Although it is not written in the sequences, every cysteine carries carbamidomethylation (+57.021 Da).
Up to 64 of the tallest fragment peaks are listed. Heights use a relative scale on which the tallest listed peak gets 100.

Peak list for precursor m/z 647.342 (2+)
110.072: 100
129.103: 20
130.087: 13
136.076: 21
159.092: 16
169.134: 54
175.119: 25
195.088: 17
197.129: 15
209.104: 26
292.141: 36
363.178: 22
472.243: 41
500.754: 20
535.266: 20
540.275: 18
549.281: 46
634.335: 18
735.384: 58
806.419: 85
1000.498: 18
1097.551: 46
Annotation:
mz,ion
175.119,y1
535.266,y4
634.335,y5
735.384,y6
806.419,y7
472.243,y8²⁺
1000.498,y9
500.754,y9²⁺
1097.551,y10
549.281,y10²⁺
197.129,b2
540.275,y10-H2O²⁺
169.134,a2
195.088,internal GH
209.104,internal HA
292.141,internal PGH
363.178,internal PGHA
110.072,immonium H
Leading candidate: PVPGHATVTVCR [99%]
Elemental formula: C55H92N18O16S
Theoretical neutral mass: 1292.6659 Da
Share of listed intensity explained: 91%
Bond coverage: 8 of 11
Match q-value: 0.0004
Protein: Alpha-2-macroglobulin (A2M, F6RI47)
Protein positions: 259-270
Taxon: Equus caballus
Order taken from the database: P1-V2, T9-C11

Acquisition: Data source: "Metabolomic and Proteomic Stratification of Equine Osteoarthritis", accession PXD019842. The analysed material came from Equus caballus. The sample: material: synovial fluid; extract: native (no depletion). The digestion used trypsin. Instrument: Q Exactive.